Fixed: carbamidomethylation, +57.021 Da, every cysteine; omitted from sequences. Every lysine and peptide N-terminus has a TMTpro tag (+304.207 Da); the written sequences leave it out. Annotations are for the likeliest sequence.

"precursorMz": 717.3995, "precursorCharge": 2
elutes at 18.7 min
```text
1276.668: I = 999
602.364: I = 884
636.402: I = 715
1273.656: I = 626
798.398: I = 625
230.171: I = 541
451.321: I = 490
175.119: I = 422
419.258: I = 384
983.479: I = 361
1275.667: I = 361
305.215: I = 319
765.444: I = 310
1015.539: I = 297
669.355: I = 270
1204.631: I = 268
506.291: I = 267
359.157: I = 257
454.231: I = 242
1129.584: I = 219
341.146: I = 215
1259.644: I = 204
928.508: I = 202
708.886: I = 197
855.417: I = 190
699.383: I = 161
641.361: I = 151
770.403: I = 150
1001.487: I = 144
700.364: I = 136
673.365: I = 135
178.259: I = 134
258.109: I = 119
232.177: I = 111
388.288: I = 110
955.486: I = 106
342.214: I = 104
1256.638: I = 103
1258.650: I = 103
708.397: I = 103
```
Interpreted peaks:
451.321 y1 +K
636.402 y3 +GQ
765.444 y4 +E
928.508 y5 +Y
1015.539 y6 +S
419.258 b1 +N
506.291 b2 +S
669.355 b3 +Y
798.398 b4 +E
855.417 b5 +G
983.479 b6 +Q
641.361 a3
770.403 a4
955.486 a6
708.397 prec-H2O++
708.886 prec-NH3++
305.215 intact tag
What it could be: {"NSYEGQK": 0.99}
Modifications: only the fixed ones | Theoretical neutral mass: 1432.7807 Da | Error: +2.6 ppm | Intensity explained: 44% | Backbone bonds with an ion: 6 of 6 | Protein match: Trimethyllysine dioxygenase, mitochondrial (Tmlhe, Q91ZE0) | Position in protein: 136-142 | Measured neutral mass: 1432.784 Da

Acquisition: This one is from Mus musculus. For digestion, trypsin was used. Acquisition: HCD on Orbitrap Fusion Lumos.